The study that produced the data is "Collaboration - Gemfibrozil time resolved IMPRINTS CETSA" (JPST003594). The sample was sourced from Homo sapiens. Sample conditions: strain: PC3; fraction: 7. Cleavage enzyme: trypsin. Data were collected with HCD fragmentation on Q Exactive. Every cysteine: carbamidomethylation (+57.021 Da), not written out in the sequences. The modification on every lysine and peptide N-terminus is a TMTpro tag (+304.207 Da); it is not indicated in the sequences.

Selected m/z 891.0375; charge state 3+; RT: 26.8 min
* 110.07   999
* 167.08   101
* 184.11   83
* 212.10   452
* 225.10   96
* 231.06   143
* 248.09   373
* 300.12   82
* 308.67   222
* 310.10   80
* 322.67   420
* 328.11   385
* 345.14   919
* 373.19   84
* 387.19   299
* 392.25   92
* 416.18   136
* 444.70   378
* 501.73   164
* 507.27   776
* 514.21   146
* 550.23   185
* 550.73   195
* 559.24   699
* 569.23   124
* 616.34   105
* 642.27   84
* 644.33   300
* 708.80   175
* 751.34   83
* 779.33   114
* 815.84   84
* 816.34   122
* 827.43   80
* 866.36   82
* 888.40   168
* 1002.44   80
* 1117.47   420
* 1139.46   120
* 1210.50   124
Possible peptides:
* SDHEDNDPSDVDQHSGSEAPND, 0.99
PTMs: only the fixed ones
Elemental formula: C99[13C]7H156N30[15N]2O49
Calculated monoisotopic mass: 2670.0874 Da
Error: +1.2 ppm
Bonds covered: 12 of 21
From protein: RNA polymerase-associated protein LEO1 (LEO1, Q8WVC0)
Species: Homo sapiens
Neutral mass: 2670.091 Da
Specificity: one end was not made by the enzyme
Peak labels: immonium H 110.07, int(PN-CO) 184.11, int(PN) 212.10, int(HS) 225.10, y2-NH3 231.06, y2 248.09, int(DPS) 300.12, b3++ 322.67, y3-NH3 328.11, y3 345.14, b4++ 387.19, b1 392.25, y4 416.18, b5++ 444.70, b6++ 501.73, b2 507.27, int(PSDVD) 514.21, b7-H2O++ 550.23, b7-NH3++ 550.73, b7++ 559.24, a3 616.34, b9-H2O++ 642.27, b3 644.33, b10++ 708.80, b12++ 815.84, b12++ iso1 816.34, b5 888.40, b6 1002.44, b7 1117.47